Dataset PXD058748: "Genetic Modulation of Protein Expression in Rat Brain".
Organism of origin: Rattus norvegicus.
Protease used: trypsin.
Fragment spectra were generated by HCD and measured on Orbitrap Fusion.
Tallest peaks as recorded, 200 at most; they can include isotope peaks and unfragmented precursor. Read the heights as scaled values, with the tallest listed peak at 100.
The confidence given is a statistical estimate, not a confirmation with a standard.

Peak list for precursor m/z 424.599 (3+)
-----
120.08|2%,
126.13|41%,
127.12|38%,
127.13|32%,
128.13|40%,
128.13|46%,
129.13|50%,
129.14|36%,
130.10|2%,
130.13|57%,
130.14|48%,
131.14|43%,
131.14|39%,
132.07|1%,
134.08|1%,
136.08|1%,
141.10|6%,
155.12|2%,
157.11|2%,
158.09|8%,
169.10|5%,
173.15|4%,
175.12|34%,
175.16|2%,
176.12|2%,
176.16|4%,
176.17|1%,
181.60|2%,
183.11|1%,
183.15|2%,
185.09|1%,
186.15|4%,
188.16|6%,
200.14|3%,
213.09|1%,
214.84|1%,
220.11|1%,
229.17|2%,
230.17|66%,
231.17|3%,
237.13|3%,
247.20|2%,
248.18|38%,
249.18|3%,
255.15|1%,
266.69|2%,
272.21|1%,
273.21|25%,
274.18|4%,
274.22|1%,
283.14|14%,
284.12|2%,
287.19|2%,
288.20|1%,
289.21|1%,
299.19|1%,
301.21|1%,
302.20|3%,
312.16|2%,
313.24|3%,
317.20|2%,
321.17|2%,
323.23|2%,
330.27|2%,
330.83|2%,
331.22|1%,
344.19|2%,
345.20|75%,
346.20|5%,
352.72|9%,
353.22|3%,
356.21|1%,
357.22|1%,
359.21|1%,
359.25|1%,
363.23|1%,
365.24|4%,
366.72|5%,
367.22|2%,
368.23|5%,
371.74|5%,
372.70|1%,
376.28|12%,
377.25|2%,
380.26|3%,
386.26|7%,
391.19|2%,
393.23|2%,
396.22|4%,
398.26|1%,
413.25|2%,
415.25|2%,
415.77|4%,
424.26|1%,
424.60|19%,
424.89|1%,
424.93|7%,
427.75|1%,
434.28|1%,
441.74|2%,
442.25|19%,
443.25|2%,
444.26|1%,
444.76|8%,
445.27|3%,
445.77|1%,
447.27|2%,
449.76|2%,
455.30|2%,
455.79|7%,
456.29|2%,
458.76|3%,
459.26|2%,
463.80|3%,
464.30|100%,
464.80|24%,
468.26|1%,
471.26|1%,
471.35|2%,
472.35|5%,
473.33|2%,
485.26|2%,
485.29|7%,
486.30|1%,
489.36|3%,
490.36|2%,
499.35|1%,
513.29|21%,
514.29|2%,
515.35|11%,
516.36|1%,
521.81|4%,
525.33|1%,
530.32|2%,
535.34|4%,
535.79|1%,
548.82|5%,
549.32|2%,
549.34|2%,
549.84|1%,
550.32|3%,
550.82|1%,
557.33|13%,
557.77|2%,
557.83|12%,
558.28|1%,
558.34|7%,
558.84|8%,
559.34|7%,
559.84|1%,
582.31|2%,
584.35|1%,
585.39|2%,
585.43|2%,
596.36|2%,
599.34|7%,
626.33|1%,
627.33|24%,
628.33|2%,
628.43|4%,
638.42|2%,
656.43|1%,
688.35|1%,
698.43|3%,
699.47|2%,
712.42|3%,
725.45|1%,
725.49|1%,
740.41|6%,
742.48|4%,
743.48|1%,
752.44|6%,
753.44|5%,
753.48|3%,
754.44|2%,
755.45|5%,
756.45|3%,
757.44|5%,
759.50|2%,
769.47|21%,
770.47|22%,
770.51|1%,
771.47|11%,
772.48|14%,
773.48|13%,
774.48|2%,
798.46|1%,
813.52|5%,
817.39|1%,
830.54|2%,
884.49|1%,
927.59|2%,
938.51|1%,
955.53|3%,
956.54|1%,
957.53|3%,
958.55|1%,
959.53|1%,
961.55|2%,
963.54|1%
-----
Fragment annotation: y1 at 175.12, y2^2 at 266.69, y3^2 at 323.23, y4 at 759.50, y4^2 at 380.26, y5 at 830.54, y5^2 at 415.77, y6 at 927.59, y6^2 at 464.30, b1 at 345.20, b2 at 442.25, b3 at 513.29, b4 at 627.33, b5 at 740.41, b6^2 at 549.34, y1-18 at 157.11, y1-17 at 158.09, y2-17 at 515.35, y3-17 at 628.43, y4-17 at 742.48, y4-17^2 at 371.74, y5-17 at 813.52, y6-17^2 at 455.79, a1 at 317.20, a3 at 485.29, a4 at 599.34, a5 at 712.42, prec^3 at 424.60, internal-PA-28 at 141.10, internal-PA at 169.10, internal-PAN at 283.14, internal-PANI at 396.22, internal-IK[TMT6plex] at 471.35, internal-NIK[TMT6plex] at 585.39, internal-ANIK[TMT6plex] at 656.43, internal-PANIK[TMT6plex] at 753.48, cleaved tag at 230.17, reporter at 126.13, reporter at 127.12, reporter at 127.13, reporter at 128.13, reporter at 128.13, reporter at 129.13, reporter at 129.14, reporter at 130.13, reporter at 130.14, reporter at 131.14, reporter at 131.14, y1 iso1 at 176.12, cleaved tag iso1 at 231.17, b1 iso1 at 346.20, prec^3 iso1 at 424.93, b2 iso1 at 443.25, y6-17^2 iso1 at 456.29, y6^2 iso1 at 464.80, a3 iso1 at 486.30, b3 iso1 at 514.29, y2-17 iso1 at 516.36, b6^2 iso1 at 549.84, b4 iso1 at 628.33, y4-17 iso1 at 743.48
Call: [TMT6plex]-DPANIK[TMT6plex]R
Confidence in the match: 99%
Other contenders: -
Chemical formula: C50[13C]8H100N14[15N]2O15
From protein: Glyceraldehyde-3-phosphate dehydrogenase (LOC108352348, E9PTN6)
Position in protein: 79-85
Taxon: Rattus norvegicus
Neutral mass: 1270.775 Da
Residues the ladder does not order: none